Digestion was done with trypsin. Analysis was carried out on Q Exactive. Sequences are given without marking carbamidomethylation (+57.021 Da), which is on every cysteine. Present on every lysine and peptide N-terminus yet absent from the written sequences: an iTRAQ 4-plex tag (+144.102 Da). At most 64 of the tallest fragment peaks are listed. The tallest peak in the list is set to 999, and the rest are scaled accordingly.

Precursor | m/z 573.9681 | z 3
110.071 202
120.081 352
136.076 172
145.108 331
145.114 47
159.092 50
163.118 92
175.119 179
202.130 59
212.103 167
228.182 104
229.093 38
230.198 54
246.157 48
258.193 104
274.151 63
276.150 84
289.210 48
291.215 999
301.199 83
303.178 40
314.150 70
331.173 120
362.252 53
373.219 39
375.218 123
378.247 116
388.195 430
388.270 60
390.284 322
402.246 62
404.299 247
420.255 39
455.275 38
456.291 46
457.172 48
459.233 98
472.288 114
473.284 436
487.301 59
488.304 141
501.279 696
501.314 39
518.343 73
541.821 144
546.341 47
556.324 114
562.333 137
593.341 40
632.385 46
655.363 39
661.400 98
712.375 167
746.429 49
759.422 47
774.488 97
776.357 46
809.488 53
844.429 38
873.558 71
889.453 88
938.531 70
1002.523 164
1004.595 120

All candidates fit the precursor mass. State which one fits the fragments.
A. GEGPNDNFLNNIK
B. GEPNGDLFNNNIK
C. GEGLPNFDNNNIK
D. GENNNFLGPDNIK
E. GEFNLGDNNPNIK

Answer: C
b and y ion matches: 7 for A, 7 for B, 10 for C, 5 for D and 5 for E.

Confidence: 0.99
Annotated peaks:
120.081: F immonium
145.108: cleaved tag
202.130: b1
291.215: y1
303.178: a2
331.173: b2
388.195: b3
404.299: y2
473.284: a4
501.279: b4
501.314: y3-NH3
518.343: y3
632.385: y4
712.375: b6
746.429: y5
844.429: y6-NH3